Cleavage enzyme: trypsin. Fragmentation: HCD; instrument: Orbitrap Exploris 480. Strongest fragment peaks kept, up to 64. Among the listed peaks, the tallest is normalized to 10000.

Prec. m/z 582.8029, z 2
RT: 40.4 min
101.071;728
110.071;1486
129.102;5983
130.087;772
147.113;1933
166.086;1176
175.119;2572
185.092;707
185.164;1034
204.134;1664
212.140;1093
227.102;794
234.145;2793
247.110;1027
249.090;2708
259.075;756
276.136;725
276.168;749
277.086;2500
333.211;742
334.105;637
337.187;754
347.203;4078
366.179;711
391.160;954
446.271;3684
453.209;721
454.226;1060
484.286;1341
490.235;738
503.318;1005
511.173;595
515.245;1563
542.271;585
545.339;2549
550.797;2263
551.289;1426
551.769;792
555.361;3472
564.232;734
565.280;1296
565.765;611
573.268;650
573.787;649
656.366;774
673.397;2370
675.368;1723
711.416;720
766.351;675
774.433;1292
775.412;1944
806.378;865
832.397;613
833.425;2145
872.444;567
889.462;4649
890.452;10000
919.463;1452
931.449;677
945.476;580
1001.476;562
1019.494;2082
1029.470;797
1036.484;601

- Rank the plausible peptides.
  M(ox)KDVGDGLVSK [99%]

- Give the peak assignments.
  129.102 = y1-H2O; 130.087 = y1-NH3; 147.113 = y1; 212.140 = b2-CH4SO; 234.145 = y2; 276.136 = b2; 333.211 = y3; 391.160 = b3; 490.235 = b4; 503.318 = y5; 550.797 = precursor-CH4SO++; 573.787 = precursor-H2O++; 675.368 = y7; 774.433 = y8; 832.397 = b8; 872.444 = y9-NH3; 889.462 = y9; 931.449 = b9; 1001.476 = b10-NH3
Likely interfering peptide: M(ox)EGC(cam)QVVATR (2+), giving 175.119 = y1; 276.168 = y2; 277.086 = b2; 334.105 = b3; 347.203 = y3; 446.271 = y4; 545.339 = y5; 673.397 = y6; 833.425 = y7; 890.452 = y8; 1019.494 = y9